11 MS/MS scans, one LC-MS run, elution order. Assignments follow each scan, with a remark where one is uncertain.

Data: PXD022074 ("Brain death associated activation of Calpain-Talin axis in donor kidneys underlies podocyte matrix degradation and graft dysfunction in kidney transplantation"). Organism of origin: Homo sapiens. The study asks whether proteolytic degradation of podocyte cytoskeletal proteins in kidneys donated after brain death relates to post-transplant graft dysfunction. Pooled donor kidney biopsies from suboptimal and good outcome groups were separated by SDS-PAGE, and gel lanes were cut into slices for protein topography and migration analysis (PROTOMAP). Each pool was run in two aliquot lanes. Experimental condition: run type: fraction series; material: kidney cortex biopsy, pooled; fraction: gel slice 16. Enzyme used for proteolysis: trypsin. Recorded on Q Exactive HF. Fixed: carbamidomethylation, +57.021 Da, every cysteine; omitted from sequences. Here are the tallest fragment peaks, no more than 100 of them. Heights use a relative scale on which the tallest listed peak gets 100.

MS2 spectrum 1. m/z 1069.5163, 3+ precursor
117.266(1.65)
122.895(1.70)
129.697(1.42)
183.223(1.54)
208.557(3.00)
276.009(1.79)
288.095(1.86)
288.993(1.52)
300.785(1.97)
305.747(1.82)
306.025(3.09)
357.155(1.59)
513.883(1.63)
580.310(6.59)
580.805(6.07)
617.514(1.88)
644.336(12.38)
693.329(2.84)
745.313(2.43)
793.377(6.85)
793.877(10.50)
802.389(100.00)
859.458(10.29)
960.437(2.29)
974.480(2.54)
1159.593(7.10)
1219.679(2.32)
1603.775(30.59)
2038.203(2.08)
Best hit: QAIVYEGQDKNPEMCRVLLTHEIM(ox)CR, probability 0.50; alternatively QAIVYEGQDKNPEM(ox)CRVLLTHEIMCR, probability 0.10
Annotation (first sequence): 644.336 y_10²⁺; 793.377 b_14-H2O²⁺; 793.877 y_12-NH3²⁺; 802.389 b_14²⁺; 960.437 b_16²⁺; 1603.775 y_12

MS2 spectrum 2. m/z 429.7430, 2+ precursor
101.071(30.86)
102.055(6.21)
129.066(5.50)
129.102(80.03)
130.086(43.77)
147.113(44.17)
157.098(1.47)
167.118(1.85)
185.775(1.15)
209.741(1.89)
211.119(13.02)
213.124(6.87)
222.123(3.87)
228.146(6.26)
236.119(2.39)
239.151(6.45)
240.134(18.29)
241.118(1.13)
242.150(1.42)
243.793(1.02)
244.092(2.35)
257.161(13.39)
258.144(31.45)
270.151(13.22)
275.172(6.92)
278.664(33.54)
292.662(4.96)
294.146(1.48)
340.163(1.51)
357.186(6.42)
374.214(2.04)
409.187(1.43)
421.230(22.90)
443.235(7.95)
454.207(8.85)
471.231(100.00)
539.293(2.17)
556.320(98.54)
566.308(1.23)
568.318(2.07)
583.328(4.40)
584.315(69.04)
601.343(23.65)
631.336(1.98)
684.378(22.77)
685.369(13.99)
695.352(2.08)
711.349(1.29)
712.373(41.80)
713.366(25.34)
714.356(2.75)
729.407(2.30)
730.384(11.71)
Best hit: ARENIQK, probability 0.99
Annotation: 101.071 imm Q; 102.055 imm E; 129.102 y_1-H2O; 130.086 y_1-NH3; 147.113 y_1; 211.119 b_2-NH3; 228.146 b_2; 236.119 b_4²⁺; 242.150 int IQ; 244.092 int EN; 257.161 y_2-H2O; 258.144 y_2-NH3; 275.172 y_2; 292.662 b_5²⁺; 340.163 b_3-NH3; 357.186 b_3; 421.230 parent-NH3²⁺; 443.235 a_4; 454.207 b_4-NH3; 471.231 b_4; 556.320 a_5; 566.308 b_5-H2O; 584.315 b_5; 631.336 y_5; 684.378 a_6; 695.352 b_6-NH3; 712.373 b_6

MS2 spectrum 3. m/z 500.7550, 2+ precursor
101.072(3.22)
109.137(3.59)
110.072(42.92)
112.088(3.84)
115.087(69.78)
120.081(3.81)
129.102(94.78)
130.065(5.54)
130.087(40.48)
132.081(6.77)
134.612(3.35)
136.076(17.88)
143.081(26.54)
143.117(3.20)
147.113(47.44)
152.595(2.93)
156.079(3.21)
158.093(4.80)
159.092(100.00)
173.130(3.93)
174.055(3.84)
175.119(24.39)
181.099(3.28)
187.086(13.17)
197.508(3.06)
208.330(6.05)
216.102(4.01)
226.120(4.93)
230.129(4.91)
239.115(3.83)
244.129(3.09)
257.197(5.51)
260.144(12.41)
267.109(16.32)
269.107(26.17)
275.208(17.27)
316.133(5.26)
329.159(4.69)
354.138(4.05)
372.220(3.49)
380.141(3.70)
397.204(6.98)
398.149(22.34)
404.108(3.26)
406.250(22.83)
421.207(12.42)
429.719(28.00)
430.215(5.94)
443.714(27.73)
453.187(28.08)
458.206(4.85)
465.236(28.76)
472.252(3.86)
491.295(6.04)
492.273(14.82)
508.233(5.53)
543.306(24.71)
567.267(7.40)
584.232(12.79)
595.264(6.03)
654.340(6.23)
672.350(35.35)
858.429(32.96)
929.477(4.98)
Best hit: AAWEHMKK, probability 0.99
Annotation: 110.072 imm H; 115.087 a_2; 129.102 y_1-H2O; 130.087 y_1-NH3; 143.081 b_2; 147.113 y_1; 159.092 imm W; 239.115 int EH-CO; 257.197 y_2-H2O; 260.144 int MK; 267.109 int EH; 269.107 int HM; 275.208 y_2; 329.159 b_3; 380.141 int EHM-H2O; 397.204 int HMK; 398.149 int EHM; 406.250 y_3; 421.207 y_6-NH3²⁺; 429.719 y_6²⁺; 453.187 int WEH; 458.206 b_4; 465.236 y_7²⁺; 543.306 y_4; 567.267 a_5; 584.232 int WEHM; 595.264 b_5; 654.340 y_5-H2O; 672.350 y_5; 858.429 y_6

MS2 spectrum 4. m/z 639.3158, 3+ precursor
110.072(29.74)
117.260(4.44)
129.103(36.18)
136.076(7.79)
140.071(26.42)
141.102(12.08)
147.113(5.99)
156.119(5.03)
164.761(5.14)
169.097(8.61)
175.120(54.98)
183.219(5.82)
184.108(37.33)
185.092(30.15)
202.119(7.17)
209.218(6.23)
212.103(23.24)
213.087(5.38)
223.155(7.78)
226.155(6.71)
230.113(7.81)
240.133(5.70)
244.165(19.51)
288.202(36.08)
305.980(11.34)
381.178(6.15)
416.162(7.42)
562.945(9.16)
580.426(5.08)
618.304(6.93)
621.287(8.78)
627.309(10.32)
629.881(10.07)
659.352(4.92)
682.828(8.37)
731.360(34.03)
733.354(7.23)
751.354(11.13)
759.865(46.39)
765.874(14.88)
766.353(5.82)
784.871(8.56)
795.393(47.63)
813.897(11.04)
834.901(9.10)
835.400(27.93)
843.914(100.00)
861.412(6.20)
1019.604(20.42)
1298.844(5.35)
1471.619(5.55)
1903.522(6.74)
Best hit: QTPAGPETEEEPYRRR, probability 0.99
Annotation: 136.076 imm Y; 141.102 int PA-CO; 169.097 int PA; 175.120 y_1; 202.119 a_2; 212.103 b_2-H2O; 213.087 b_2-NH3; 230.113 b_2; 244.165 y_3²⁺; 381.178 b_4-NH3; 562.945 y_14³⁺; 618.304 y_9²⁺; 682.828 y_10²⁺; 731.360 y_11²⁺; 751.354 y_12-NH3²⁺; 759.865 y_12²⁺; 795.393 y_13²⁺; 834.901 y_14-H2O²⁺; 835.400 y_14-NH3²⁺; 843.914 y_14²⁺

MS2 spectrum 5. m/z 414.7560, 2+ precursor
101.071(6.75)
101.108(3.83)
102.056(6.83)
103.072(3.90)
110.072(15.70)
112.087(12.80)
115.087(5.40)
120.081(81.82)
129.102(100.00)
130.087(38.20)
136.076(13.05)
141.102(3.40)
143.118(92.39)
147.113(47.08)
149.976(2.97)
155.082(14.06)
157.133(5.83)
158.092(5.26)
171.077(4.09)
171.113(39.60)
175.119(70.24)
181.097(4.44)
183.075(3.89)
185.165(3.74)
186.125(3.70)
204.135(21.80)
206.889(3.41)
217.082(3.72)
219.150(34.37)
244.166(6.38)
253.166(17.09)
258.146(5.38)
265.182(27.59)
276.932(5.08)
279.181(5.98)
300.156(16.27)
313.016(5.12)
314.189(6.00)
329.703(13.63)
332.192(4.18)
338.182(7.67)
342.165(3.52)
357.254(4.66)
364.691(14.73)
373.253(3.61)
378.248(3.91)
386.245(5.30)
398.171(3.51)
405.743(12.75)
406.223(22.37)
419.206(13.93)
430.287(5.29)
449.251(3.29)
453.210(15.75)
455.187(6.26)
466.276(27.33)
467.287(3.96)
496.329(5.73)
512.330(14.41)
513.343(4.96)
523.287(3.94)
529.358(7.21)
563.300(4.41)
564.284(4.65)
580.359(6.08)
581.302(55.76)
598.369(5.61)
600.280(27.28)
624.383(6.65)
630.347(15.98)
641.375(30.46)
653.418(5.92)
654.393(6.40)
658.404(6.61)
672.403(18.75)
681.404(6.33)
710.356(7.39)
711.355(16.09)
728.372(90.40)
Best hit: GLEVVRR, probability 0.95
Annotation: 102.056 imm E; 112.087 imm R-NH3; 143.118 a_2; 158.092 y_1-NH3; 171.113 b_2; 175.119 y_1; 265.182 y_4²⁺; 300.156 b_3; 329.703 y_5²⁺; 386.245 y_6²⁺; 430.287 y_3; 512.330 y_4-NH3; 529.358 y_4; 641.375 y_5-NH3; 654.393 b_6; 658.404 y_5

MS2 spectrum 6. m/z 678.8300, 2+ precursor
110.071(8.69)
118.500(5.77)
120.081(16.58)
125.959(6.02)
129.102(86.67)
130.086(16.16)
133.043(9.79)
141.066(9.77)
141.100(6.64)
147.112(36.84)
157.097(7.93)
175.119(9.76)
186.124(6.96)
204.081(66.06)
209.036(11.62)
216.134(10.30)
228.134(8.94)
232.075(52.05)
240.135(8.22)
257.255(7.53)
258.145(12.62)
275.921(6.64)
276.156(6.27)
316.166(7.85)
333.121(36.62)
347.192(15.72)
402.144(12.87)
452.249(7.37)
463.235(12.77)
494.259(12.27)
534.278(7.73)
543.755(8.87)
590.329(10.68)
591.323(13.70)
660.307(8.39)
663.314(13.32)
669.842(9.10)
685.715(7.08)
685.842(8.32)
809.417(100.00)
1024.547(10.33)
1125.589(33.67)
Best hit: CATSKPAFFAEK, probability 0.90
Annotation: 120.081 imm F; 129.102 y_1-H2O; 130.086 y_1-NH3; 133.043 a_1; 147.112 y_1; 204.081 a_2; 216.134 int SK; 232.075 b_2; 258.145 y_2-H2O; 276.156 y_2; 316.166 int PAF; 333.121 b_3; 347.192 y_3; 402.144 b_4-H2O; 463.235 int PAFF; 494.259 y_4; 663.314 int PAFFAE; 809.417 y_7; 1024.547 y_9; 1125.589 y_10

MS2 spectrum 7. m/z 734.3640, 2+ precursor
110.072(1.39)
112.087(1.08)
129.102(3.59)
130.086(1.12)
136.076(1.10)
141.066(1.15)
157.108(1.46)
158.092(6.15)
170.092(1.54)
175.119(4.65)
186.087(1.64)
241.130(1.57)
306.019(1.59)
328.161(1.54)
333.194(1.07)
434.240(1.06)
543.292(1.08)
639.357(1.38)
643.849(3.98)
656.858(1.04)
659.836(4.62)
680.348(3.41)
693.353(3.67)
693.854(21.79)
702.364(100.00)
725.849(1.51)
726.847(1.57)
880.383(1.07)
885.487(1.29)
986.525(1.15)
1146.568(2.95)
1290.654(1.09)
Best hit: RTGPLNFVTCM(ox)R, probability 0.90
Annotation: 112.087 imm R-NH3; 157.108 y_1-H2O; 158.092 y_1-NH3; 175.119 y_1; 241.130 b_2-NH3; 434.240 b_8-H2O²⁺; 639.357 b_6; 702.364 parent-CH4SO²⁺; 725.849 parent-NH3²⁺; 885.487 b_8; 986.525 b_9; 1146.568 b_10

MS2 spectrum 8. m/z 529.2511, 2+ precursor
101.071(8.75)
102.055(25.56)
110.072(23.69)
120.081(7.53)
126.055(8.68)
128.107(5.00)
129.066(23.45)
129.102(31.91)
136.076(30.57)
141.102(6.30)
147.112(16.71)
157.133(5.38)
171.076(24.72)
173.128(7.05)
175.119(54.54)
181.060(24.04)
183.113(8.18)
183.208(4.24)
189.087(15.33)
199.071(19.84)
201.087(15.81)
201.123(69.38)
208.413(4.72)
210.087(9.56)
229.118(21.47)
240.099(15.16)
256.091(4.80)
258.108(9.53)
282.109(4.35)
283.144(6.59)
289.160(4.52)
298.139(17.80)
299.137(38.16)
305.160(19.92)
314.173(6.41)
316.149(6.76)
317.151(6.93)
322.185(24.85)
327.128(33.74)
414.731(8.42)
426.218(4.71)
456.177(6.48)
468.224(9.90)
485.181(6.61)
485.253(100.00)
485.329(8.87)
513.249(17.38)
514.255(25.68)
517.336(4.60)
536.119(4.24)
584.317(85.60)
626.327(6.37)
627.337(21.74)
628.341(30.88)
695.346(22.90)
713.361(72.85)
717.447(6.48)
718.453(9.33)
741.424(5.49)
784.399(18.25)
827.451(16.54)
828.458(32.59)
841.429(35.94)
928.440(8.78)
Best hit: ESGAEVYFR, probability 0.99
Annotation: 101.071 int GA-CO; 102.055 a_1; 120.081 imm F; 129.066 int GA; 136.076 imm Y; 175.119 y_1; 189.087 a_2; 199.071 b_2-H2O; 201.087 int AE; 240.099 int GAE-H2O; 256.091 b_3-H2O; 258.108 int GAE; 305.160 y_2-NH3; 322.185 y_2; 327.128 b_4-H2O; 456.177 b_5-H2O; 468.224 y_3-NH3; 485.253 y_3; 584.317 y_4; 695.346 y_5-H2O; 713.361 y_5; 784.399 y_6; 841.429 y_7; 928.440 y_8
Another precursor seems to contribute: DLSLLSHGGR, 2+, precursor 527.79. Ions: 229.118 b_2; 289.160 y_3; 316.149 b_3; 426.218 y_4; 513.249 y_5

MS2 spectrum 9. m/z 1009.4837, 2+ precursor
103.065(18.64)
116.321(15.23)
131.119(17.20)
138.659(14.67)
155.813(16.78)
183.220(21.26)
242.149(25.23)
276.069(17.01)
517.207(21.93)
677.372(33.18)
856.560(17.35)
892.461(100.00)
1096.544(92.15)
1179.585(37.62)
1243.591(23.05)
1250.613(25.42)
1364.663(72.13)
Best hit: LQQGYNAM(ox)GFSQGGQFLR, probability 0.90
Annotation: 242.149 b_2; 677.372 y_6; 892.461 y_8; 1096.544 y_10; 1179.585 y_11-CH4SO; 1243.591 y_11; 1364.663 y_13-CH4SO

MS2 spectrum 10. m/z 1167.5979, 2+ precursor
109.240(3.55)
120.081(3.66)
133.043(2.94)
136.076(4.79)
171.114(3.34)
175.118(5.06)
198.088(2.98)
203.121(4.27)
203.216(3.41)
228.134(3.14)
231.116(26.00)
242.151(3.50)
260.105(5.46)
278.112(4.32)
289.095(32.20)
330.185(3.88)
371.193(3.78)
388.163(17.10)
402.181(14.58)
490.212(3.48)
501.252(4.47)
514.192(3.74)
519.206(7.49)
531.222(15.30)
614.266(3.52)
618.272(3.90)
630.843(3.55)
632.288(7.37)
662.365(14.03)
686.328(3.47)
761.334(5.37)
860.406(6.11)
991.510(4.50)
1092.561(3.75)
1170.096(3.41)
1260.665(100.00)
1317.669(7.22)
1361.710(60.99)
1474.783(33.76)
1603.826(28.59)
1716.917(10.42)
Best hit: VMVCQLEITPATSLEALTMAR, probability 0.99
Annotation: 133.043 imm C(cam); 175.118 y_1; 203.121 a_2; 231.116 b_2; 242.151 int QL; 260.105 int VC; 289.095 int CQ; 330.185 b_3; 371.193 int QLE; 388.163 int VCQ; 402.181 int CQL; 490.212 b_4; 501.252 int VCQL; 519.206 int MVCQ; 531.222 int CQLE; 618.272 b_5; 630.843 y_12²⁺; 662.365 y_6; 860.406 b_7; 991.510 y_9; 1092.561 y_10; 1260.665 y_12; 1361.710 y_13; 1474.783 y_14; 1603.826 y_15; 1716.917 y_16

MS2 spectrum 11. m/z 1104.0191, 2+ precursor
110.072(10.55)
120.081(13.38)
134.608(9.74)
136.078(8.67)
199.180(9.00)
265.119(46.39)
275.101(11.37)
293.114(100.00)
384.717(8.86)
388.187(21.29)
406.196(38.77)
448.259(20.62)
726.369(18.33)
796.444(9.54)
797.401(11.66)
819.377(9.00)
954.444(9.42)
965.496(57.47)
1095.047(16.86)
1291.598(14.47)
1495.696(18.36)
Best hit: EYIIEGFENM(ox)PAAFMGMLK, probability 0.90
Annotation: 120.081 imm F; 136.078 imm Y; 265.119 a_2; 275.101 b_2-H2O; 293.114 b_2; 388.187 b_3-H2O; 406.196 b_3; 448.259 y_4; 726.369 y_6; 797.401 y_7; 965.496 y_9